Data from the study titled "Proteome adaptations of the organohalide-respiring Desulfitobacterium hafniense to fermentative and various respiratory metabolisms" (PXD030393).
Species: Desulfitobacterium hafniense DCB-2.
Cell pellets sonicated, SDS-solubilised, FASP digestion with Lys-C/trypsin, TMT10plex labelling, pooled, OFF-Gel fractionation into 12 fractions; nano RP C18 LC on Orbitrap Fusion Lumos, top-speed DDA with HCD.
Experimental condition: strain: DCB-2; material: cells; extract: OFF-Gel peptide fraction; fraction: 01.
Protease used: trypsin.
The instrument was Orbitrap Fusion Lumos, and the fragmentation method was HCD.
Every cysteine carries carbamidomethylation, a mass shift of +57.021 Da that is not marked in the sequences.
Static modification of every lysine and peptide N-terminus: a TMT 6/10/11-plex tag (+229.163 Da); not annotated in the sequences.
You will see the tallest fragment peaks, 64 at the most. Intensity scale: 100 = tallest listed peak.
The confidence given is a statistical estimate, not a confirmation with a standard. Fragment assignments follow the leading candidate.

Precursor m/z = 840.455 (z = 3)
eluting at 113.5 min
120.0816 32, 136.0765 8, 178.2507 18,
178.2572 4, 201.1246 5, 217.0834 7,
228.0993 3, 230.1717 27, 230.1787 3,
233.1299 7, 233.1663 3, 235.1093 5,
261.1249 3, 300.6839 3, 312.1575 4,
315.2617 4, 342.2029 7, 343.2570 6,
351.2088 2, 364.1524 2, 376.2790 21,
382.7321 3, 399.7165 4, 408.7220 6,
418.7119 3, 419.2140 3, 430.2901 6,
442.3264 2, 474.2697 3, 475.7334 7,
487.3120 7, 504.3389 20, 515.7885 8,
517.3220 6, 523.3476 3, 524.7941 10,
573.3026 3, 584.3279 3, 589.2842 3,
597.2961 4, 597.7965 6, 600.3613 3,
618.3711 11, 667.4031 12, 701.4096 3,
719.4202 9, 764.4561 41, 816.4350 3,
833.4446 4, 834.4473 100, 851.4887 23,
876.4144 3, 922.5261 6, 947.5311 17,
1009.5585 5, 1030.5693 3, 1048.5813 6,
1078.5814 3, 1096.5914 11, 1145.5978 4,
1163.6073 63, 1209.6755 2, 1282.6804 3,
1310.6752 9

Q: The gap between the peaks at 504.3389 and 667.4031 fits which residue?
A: Measured gap 163.0642 versus residue mass 163.0633: a match to tyrosine (Y).

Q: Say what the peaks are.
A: y1 +K at 376.2790, y2 +Q at 504.3389, y3 +Y at 667.4031, y4 +P at 764.4561, y4++ at 382.7321, y5 +S at 851.4887, y6 +A at 922.5261, y7 +S at 1009.5585, y8 +S at 1096.5914, y9 +L at 1209.6755, b1 +L at 343.2570, b2 +S at 430.2901, b3 +S at 517.3220, b4 +T at 618.3711, b5 +T at 719.4202, b6 +D at 834.4473, b7 +I at 947.5311, b8 +T at 1048.5813, b9 +D at 1163.6073, b10 +F at 1310.6752, y2-NH3 at 487.3120, y8-H2O at 1078.5814, b4-H2O at 600.3613, b5-H2O at 701.4096, b6-H2O at 816.4350, b8-H2O at 1030.5693, b9-H2O at 1145.5978, a1 at 315.2617, a10 at 1282.6804, internal LS at 201.1246, internal TD at 217.0834, internal PY-CO at 233.1299, internal PY at 261.1249, internal TDF at 364.1524, immonium F at 120.0816, immonium Y at 136.0765, tag ion at 230.1717

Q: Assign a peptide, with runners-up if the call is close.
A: LSSTTDITDFLSSASPYQK 0.99

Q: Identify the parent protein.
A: RNA binding S1 domain protein (Dhaf_2903, B8FYK3), residues 128 to 146.